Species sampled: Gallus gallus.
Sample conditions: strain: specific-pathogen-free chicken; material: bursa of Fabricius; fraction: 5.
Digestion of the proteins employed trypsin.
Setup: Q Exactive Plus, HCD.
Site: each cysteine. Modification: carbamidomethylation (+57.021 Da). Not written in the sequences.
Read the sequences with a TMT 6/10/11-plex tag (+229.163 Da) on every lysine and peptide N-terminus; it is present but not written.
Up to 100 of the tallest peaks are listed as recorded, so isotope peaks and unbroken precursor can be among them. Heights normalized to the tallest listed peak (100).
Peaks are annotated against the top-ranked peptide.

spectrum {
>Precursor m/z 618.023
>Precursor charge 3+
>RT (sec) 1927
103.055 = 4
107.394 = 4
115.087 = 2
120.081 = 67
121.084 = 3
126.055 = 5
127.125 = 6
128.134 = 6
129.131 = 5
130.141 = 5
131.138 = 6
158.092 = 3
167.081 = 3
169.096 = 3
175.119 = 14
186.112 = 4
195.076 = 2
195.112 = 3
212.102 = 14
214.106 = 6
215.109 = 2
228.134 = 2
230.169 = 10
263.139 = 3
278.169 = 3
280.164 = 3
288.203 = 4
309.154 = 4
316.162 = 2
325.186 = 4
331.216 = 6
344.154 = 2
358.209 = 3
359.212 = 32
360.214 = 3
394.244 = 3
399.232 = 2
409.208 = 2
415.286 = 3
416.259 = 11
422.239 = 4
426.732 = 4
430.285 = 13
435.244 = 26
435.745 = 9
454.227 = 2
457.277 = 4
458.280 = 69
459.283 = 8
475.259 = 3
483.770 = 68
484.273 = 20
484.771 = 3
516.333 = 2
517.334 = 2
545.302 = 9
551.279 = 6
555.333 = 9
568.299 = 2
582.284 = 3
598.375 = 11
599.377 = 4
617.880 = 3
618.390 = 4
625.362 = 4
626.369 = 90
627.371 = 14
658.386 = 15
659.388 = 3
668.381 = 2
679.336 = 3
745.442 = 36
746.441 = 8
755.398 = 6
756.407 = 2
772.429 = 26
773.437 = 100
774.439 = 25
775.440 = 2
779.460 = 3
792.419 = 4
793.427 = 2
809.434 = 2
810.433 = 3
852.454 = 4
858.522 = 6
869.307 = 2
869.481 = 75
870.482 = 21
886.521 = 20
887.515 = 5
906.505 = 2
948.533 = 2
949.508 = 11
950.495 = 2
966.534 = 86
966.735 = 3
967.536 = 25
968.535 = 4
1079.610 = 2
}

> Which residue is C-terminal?
Arginine [R].

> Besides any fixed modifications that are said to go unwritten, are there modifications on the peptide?
No reportable modification.

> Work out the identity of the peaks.
Imm-F (120.081), Imm-F M+1 (121.084), reporter ion (127.125), reporter ion (128.134), reporter ion (129.131), reporter ion (130.141), reporter ion (131.138), y1-NH3 (158.092), internal PA (169.096), y1 (175.119), internal PP (195.112), internal PN (212.102), internal NL (228.134), whole tag (230.169), y2 (288.203), internal PPN (309.154), internal PAF (316.162), internal PNL (325.186), a1 (331.216), internal FLP (358.209), b1 (359.212), b1 M+1 (360.214), y3-NH3 (399.232), y3 (416.259), internal LPPN (422.239), y7-NH3²⁺ (426.732), a2 (430.285), y7²⁺ (435.244), y7²⁺ M+1 (435.745), internal PNLE (454.227), b2 (458.280), b2 M+1 (459.283), y8-NH3²⁺ (475.259), y8²⁺ (483.770), internal LEQL (484.273), y4 (545.302), internal PPNLE (551.279), b3 (555.333), internal PNLEQ (582.284), a4 (598.375), a4 M+1 (599.377), b4 (626.369), b4 M+1 (627.371), y5 (658.386), y5 M+1 (659.388), internal PPNLEQ (679.336), a5 (745.442), a5 M+1 (746.441), y6-NH3 (755.398), y6-NH3 M+1 (756.407), y6 (772.429), b5 (773.437), b5 M+1 (774.439), b5 M+2 (775.440), y7-NH3 (852.454), a6 (858.522), y7 (869.481), y7 M+1 (870.482), b6 (886.521), y8-NH3 (949.508), y8 (966.534), y8 M+1 (967.536), y8 M+2 (968.535), y9 (1079.610)

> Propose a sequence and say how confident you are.
EVPAFLPPNLEQLR, almost certain, 99%